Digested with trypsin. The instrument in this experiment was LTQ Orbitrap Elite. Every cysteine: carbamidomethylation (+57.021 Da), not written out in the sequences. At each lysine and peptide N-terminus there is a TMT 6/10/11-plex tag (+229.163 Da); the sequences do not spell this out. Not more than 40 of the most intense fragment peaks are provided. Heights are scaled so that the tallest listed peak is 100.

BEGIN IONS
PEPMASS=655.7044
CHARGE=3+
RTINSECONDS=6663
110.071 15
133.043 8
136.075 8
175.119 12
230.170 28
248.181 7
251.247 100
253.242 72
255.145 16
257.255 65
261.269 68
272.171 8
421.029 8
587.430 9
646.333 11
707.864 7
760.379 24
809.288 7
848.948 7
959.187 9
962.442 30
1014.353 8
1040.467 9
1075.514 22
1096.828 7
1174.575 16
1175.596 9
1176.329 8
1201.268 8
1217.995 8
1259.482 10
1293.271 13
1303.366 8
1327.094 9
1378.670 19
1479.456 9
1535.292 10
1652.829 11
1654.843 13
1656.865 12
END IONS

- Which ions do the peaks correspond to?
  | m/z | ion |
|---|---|
| 175.12 | y1 +R |
| 272.17 | y2 +P |
| 646.33 | y5 +TCI |
| 760.38 | y6 +N |
| 962.44 | y8 +SD |
| 1075.51 | y9 +L |
| 1174.58 | y10 +V |
| 1378.67 | y12 +GF |
| 587.43 | b1 +K |
| 255.15 | y2-NH3 |
| 133.04 | imm(C(cam)) |
| 230.17 | tag ion |

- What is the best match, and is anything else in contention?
  KGFVLSDNTCIPR
Estimated confidence: 99%
Also possible: none found

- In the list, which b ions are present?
  b1.

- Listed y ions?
  y1, y2, y5, y6, y8, y9, y10 and y12.